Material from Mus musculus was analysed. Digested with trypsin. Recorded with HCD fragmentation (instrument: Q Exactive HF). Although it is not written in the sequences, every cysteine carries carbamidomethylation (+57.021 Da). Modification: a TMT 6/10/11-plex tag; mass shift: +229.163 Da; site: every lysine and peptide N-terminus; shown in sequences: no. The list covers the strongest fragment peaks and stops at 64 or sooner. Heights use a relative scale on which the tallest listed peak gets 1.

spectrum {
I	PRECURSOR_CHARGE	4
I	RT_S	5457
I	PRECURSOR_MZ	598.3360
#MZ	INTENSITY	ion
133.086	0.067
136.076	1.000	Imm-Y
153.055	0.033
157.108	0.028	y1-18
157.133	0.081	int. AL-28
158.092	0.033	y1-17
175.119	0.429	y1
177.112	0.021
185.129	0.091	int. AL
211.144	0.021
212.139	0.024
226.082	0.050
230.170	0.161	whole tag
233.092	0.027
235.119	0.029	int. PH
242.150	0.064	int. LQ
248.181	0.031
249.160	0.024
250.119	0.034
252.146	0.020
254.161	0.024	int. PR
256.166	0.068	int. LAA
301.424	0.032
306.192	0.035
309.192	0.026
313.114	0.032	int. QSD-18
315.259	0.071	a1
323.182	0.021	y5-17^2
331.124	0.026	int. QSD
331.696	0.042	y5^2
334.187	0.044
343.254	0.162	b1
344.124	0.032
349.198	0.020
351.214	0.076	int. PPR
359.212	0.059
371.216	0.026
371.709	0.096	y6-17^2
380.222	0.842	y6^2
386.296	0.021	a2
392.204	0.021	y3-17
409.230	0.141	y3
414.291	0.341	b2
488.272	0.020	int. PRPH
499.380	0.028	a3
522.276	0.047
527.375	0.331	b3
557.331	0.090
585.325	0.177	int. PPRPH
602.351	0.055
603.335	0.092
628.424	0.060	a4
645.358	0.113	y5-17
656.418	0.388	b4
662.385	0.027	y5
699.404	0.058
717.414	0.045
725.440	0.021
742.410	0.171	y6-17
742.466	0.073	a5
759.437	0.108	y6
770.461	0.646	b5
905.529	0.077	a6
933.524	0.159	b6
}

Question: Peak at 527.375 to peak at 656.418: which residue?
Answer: The gap is 129.043, which matches glutamate (E), residue mass 129.043.

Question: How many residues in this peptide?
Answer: Length: 19 residues.

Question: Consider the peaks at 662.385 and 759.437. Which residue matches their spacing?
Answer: A difference of 97.052 is observed; it matches proline (P), residue mass 97.053.

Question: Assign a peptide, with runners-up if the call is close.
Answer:
- IALENYLAALQSDPPRPHR (99%)

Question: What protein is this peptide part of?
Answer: Amyloid beta precursor like protein 2 (Aplp2, Q06335), residues 414 to 432; the same sequence is also encoded elsewhere (other genes: 1).

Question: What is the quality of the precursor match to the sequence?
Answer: Against the calculated m/z of 598.3340, the error is +3.3 ppm.